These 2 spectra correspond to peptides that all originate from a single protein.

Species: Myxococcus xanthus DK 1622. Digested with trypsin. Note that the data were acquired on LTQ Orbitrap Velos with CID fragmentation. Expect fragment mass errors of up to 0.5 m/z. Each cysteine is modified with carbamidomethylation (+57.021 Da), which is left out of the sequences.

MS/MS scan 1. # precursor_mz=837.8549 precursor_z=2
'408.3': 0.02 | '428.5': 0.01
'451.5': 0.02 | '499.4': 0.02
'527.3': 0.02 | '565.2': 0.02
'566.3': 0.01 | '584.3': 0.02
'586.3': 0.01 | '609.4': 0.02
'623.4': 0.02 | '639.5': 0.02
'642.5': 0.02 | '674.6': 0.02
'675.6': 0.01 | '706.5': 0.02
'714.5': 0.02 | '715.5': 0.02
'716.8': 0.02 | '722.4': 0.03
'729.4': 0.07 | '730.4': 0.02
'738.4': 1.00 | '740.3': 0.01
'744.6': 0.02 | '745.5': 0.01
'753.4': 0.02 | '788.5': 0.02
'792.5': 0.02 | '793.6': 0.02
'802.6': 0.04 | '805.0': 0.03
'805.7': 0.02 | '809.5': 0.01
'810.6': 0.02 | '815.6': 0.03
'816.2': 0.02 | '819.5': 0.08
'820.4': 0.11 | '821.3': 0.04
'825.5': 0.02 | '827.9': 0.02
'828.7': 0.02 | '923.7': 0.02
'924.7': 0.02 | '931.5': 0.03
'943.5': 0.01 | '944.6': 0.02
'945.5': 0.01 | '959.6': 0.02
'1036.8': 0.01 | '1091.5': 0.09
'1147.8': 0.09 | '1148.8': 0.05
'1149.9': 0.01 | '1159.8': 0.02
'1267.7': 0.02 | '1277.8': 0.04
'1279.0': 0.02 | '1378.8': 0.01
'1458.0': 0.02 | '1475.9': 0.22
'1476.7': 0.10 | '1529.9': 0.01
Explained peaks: 931.5 (y(7)), 1091.5 (y(8) +C), 1277.8 (y(9) +W), 639.5 (y(9)^2), 1475.9 (y(11) +PT), 738.4 (y(11)^2), 1476.7 (y(11) M+1)
ID: AQPTWCECYANFK
Chance of being right: 0.99

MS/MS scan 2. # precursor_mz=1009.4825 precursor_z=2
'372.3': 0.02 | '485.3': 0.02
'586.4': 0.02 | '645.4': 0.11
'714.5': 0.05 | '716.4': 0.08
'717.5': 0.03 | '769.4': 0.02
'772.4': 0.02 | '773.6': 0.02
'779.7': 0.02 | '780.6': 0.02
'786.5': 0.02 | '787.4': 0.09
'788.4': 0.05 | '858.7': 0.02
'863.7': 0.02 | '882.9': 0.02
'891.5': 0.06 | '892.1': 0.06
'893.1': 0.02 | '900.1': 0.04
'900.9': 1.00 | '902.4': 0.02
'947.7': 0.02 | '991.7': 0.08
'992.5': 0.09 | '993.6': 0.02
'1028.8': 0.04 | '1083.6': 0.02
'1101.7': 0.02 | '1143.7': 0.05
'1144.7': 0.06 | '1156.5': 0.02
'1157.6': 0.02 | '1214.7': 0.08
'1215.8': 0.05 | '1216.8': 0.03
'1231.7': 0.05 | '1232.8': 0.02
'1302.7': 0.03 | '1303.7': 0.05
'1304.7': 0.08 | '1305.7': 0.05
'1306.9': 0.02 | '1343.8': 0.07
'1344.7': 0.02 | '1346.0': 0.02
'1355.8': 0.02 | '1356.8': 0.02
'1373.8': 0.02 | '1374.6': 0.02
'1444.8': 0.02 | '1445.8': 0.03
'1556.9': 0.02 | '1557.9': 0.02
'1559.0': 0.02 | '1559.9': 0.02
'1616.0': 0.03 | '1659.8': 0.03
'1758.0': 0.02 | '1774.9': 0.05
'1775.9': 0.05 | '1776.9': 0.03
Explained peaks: 372.3 (y(3) +QPK), 485.3 (y(4) +L), 645.4 (y(5) +C), 716.4 (y(6) +A), 1028.8 (y(9) +QLA), 1143.7 (y(10) +D), 1214.7 (y(11) +A), 1343.8 (y(12) +E), 1444.8 (y(13) +T), 900.9 (y(17)^2), 1231.7 (b(12)), 1302.7 (b(13) +A), 1373.8 (b(14) +A), 1774.9 (b(17) +CLQ), 769.4 (y(7)-H2O), 891.5 (y(17)-H2O^2), 1101.7 (b(11)-NH3), 1758.0 (b(17)-NH3), 787.4 (b(8)-NH3 or y(7)), 717.5 (y(6) M+1), 1215.8 (y(11) M+1), 1232.8 (b(12) M+1), 1344.7 (y(12) M+1), 1374.6 (b(14) M+1), 1775.9 (b(17) M+1)
ID: FAPSGNTEADQLAACLQPK
Chance of being right: 0.99

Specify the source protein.
Lipoprotein (MXAN_4900, Q1D2R6).

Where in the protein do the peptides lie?
AQPTWCECYANFK (175-187), FAPSGNTEADQLAACLQPK (212-230).

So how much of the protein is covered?
Coverage: 32 of 397 residues, 8%.